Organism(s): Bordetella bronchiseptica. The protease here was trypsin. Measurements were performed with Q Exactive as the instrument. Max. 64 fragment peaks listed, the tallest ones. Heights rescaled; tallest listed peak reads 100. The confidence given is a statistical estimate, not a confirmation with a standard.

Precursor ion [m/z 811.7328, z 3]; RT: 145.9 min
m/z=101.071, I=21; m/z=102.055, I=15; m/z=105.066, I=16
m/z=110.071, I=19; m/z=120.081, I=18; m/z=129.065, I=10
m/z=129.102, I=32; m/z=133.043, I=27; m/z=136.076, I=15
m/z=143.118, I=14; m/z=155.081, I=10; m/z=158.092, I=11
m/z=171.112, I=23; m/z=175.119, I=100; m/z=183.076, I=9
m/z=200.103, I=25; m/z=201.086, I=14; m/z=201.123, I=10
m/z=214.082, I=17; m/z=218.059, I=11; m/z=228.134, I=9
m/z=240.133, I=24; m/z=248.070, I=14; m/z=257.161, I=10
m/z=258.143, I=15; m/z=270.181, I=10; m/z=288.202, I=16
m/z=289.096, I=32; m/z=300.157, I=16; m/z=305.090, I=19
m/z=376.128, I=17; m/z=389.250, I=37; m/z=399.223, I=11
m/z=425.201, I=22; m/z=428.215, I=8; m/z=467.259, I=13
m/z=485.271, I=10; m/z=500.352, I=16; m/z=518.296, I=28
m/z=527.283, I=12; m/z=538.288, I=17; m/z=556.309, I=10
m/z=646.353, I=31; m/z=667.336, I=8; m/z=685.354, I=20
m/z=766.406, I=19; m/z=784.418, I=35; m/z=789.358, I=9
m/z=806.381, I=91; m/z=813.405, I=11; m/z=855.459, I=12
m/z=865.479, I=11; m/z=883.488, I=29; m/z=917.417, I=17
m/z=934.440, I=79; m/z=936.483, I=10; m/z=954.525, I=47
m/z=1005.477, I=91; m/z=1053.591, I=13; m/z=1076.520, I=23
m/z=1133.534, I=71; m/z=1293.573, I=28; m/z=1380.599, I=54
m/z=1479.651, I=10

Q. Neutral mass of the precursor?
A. Taking the proton mass 1.00728 off the m/z and then multiplying by 3 gives 2432.177 Da.

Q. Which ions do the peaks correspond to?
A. y(1) +R at 175.119; y(2) +L at 288.202; y(3) +T at 389.250; y(4) +E at 518.296; y(5) +Q at 646.353; y(6) +C[Carbamidomethyl] at 806.381; y(7) +Q at 934.440; y(8) +A at 1005.477; y(9) +A at 1076.520; y(10) +G at 1133.534; y(11) +C[Carbamidomethyl] at 1293.573; y(12) +S at 1380.599; b(2) +EK at 258.143; b(5) +GAV at 485.271; b(6) +A at 556.309; b(7) +E at 685.354; b(8) +V at 784.418; b(9) +V at 883.488; b(10) +A at 954.525; b(11) +V at 1053.591; y(1)-NH3 at 158.092; y(6)-NH3 at 789.358; y(7)-NH3 at 917.417; b(2)-H2O at 240.133; b(5)-H2O at 467.259; b(7)-H2O at 667.336; b(8)-H2O at 766.406; b(9)-H2O at 865.479; a(1) at 102.055; internal GA at 129.065; internal AV-CO at 143.118; internal AV at 171.112; internal AE-H2O at 183.076; internal AQ at 200.103; internal AE at 201.086; internal C[Carbamidomethyl]G at 218.059; internal GAV at 228.134; internal SC[Carbamidomethyl] at 248.070; internal KGA at 257.161; internal VVA at 270.181; internal QC[Carbamidomethyl] at 289.096; internal VAE at 300.157; internal SC[Carbamidomethyl]G at 305.090; internal SC[Carbamidomethyl]GA at 376.128; internal VAEV at 399.223; Q immonium at 101.071; C(cam) immonium at 133.043

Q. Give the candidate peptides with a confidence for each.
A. EKGAVAEVVAVSC[Carbamidomethyl]GAAQC[Carbamidomethyl]QETLR, probability 0.99